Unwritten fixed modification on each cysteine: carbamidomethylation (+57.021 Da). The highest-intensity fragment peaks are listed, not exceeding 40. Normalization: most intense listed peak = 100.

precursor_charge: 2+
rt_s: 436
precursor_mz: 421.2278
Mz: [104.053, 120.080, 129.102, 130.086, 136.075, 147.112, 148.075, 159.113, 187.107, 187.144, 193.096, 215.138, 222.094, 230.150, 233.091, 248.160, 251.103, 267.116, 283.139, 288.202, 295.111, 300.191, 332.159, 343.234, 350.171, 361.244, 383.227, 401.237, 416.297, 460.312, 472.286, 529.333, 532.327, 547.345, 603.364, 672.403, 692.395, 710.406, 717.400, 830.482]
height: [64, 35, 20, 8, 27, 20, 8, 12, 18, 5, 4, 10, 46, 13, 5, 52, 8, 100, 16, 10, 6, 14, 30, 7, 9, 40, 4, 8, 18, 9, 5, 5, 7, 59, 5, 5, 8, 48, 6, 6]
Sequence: MYSVLTK, 0.99
Modifications: none | Explained intensity: 78% | Bond coverage: 6 of 6 | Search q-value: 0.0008 | Measured neutral mass: 840.441 Da
Annotated peaks: {"104.053": "imm. M", "129.102": "y1-H2O", "130.086": "y1-NH3", "136.075": "imm. Y", "147.112": "y1", "159.113": "internal SV-CO", "187.107": "internal SV", "187.144": "internal LT-CO", "215.138": "internal LT", "230.150": "y2-H2O", "233.091": "internal YS-H2O", "248.160": "y2", "251.103": "internal YS", "267.116": "a2", "295.111": "b2", "300.191": "internal SVL", "332.159": "internal YSV-H2O", "343.234": "y3-H2O", "350.171": "internal YSV", "361.244": "y3", "401.237": "internal SVLT", "460.312": "y4", "529.333": "y5-H2O", "547.345": "y5", "692.395": "y6-H2O", "710.406": "y6"}

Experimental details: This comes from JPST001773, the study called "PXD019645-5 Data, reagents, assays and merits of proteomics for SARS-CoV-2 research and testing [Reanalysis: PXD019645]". Deep-scale proteomes of cell line models used in SARS-CoV-2 research (Calu-3, Caco-2, ACE2-transfected A549, Vero E6) and proteome changes upon viral infection of Vero E6 cells, reanalysed here. The proteins had been digested by trypsin. Spectra were acquired on Orbitrap Fusion Lumos.